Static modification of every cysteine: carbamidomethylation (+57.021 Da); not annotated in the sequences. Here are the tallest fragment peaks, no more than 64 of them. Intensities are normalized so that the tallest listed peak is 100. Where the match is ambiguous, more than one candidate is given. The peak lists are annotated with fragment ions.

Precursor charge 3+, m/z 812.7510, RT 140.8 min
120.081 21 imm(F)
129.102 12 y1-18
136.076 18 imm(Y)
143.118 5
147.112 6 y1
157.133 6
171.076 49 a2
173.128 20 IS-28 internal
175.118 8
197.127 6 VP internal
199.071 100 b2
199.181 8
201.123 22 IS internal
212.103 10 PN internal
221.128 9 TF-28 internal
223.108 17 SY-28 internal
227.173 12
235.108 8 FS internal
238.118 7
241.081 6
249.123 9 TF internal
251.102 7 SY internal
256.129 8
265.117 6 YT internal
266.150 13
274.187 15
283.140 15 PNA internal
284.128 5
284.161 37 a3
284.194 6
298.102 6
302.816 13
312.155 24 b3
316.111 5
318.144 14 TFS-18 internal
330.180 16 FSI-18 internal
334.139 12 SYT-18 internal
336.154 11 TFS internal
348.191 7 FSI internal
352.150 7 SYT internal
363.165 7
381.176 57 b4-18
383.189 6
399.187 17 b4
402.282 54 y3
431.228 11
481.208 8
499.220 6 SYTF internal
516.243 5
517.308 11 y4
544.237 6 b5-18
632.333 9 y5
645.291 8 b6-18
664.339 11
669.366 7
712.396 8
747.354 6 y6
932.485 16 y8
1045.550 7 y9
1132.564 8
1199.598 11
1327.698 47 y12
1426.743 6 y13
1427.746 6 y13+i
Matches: {"[Delta:H(2)C(2)]-DGISYTFSIVPNALGKDDDVRK": "highly likely"}
Theoretical neutral mass: 2435.2333 Da
Bonds covered: 12 of 21
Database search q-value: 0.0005
Protein match: Formate acetyltransferase (pflB, B4EV98)
Measured neutral mass: 2435.231 Da
Stretches of unproven order: D1-G2, Y5-I9, P11-A13, G15-K16, V20-R21

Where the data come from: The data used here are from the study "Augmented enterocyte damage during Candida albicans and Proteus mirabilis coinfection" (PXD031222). Species listed for the study: Candida albicans and Proteus mirabilis HI4320. The sample: strain: HI4320; medium: KBM cell culture medium; treatment: none (unconditioned medium); time: 5 h. The protein sample was treated with trypsin for digestion. Recorded on Q Exactive HF.